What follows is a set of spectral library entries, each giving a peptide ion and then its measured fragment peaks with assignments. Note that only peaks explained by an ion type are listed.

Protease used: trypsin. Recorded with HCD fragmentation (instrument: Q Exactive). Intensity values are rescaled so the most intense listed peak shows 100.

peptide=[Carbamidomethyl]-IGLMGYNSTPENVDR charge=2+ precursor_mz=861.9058
(136.077,36) "imm. Y"
(143.118,63) "a1"
(171.113,20) "b1"
(175.119,77) "y1"
(200.141,17) "a2"
(228.134,100) "b2"
(341.218,76) "b3"
(529.283,19) "b5"
(729.352,59) "y6"
(830.397,18) "y7"
(917.436,22) "y8"
(1031.480,49) "y9"
(1194.537,15) "y10"
(1251.560,65) "y11"
(1382.601,43) "y12"
(1495.674,15) "y13"
Assignment confidence: good, 90%

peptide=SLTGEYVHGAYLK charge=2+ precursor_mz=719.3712
(102.055,7) "imm. E"
(110.072,7) "imm. H"
(129.102,25) "y1-18"
(130.086,14) "y1-17"
(136.076,19) "imm. Y"
(147.113,31) "y1"
(159.077,8) "int. TG"
(173.128,100) "a2"
(201.123,54) "b2"
(215.138,8) "int. LT"
(260.196,15) "y2"
(288.119,14) "int. TGE"
(302.171,11) "b3"
(341.182,7) "b4-18"
(423.261,9) "y3"
(451.181,7) "int. TGEY"
(470.225,10) "b5-18"
(488.236,8) "b5"
(551.319,32) "y5"
(568.791,19) "y10^2"
(610.309,9) "y11-18^2"
(619.314,65) "y11^2"
(688.377,51) "y6"
(710.367,16) "prec-18^2"
(787.448,22) "y7"
(887.419,7) "b8"
(950.509,30) "y8"
(1015.490,9) "b10"
(1079.552,10) "y9"
(1119.539,38) "y10-17"
(1136.572,33) "y10"
(1178.545,12) "b11"
(1237.621,42) "y11"
Assignment confidence: firm, 99%

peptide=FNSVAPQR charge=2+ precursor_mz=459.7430
(70.066,8) "imm. P"
(72.081,12) "imm. V"
(87.056,3) "imm. N"
(101.071,3) "imm. Q"
(120.081,100) "imm. F"
(175.119,16) "y1"
(234.122,9) "a2"
(245.092,18) "b2-17"
(262.118,31) "b2"
(331.139,14) "b3-18"
(332.121,2) "b3-17"
(349.149,10) "b3"
(383.202,7) "y3-17"
(400.229,34) "y3"
(454.238,2) "y4-17"
(471.266,65) "y4"
(570.335,19) "y5"
(639.358,5) "y6-18"
(657.366,64) "y6"
(754.382,5) "y7-17"
(771.412,11) "y7"
Assignment confidence: firm, 99%

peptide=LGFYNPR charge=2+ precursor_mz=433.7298
(70.066,6) "imm. P"
(86.097,100) "imm. L/I"
(120.081,44) "imm. F"
(136.076,7) "imm. Y"
(143.118,8) "a2"
(171.113,11) "b2"
(175.119,8) "y1"
(255.145,5) "y2-17"
(272.172,7) "y2"
(318.181,2) "b3"
(348.677,2) "y5^2"
(369.187,2) "y3-17"
(386.214,13) "y3"
(549.278,22) "y4"
(577.274,5) "b5-18"
(696.347,11) "y5"
(753.367,29) "y6"
Assignment confidence: firm, 99%

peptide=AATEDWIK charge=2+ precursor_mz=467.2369
(74.061,16) "imm. T"
(84.045,16) "imm. E-18"
(84.081,15) "imm. K-17"
(86.097,100) "imm. L/I"
(88.040,7) "imm. D"
(102.055,6) "imm. E"
(115.087,69) "a2"
(129.102,27) "y1-18"
(130.086,19) "y1-17"
(143.081,48) "b2"
(147.113,37) "y1"
(159.093,9) "imm. W"
(260.196,13) "y2"
(346.124,8) "int. TED"
(422.713,23) "y7-18^2"
(446.277,13) "y3"
(458.234,14) "prec-18^2"
(532.203,7) "int. TEDW"
(561.301,20) "y4"
(690.346,23) "y5"
(791.392,36) "y6"
(862.432,6) "y7"
Assignment confidence: firm, 99%